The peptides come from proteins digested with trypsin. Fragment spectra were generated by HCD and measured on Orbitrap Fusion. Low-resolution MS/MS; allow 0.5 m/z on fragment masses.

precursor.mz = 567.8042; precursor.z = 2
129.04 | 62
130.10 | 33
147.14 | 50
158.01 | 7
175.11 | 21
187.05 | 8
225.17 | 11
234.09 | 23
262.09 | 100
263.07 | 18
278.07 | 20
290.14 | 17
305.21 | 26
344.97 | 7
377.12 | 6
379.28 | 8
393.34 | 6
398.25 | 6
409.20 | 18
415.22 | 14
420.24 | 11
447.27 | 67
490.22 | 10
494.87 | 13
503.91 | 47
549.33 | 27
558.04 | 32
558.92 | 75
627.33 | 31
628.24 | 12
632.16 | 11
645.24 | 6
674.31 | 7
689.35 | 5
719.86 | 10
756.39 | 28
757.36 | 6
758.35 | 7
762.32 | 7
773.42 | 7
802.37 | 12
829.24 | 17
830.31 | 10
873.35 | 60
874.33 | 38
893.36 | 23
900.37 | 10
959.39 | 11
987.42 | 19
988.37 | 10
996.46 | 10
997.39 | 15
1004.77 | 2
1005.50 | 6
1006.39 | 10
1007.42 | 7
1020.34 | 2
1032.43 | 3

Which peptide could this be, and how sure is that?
{"KLHEHIDSR": "99%"}

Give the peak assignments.
262.09	y2
558.92	p-H2O^2
447.27	y7^2
873.35	b7
503.91	y8^2
874.33	b7 M+1
627.33	y5
756.39	y6
305.21	y5-H2O^2
893.36	y7
175.11	y1
494.87	y8-H2O^2
225.17	b2-NH3
490.22	y4
1006.39	y8
379.28	b3
1007.42	y8 M+1
158.01	y1-NH3
758.35	b6
645.24	b5
377.12	y3
757.36	y6 M+1

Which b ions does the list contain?
b3, b5, b6 and b7.

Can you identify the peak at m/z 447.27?
Ion y7^2 is the peak at m/z 447.27: the last 7 residues (HEHIDSR), charge 2+.

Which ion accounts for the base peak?
m/z 262.09 represents y2, namely the last 2 residues (SR), charge 1+.

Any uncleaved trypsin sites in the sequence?
The count is 1, after K1.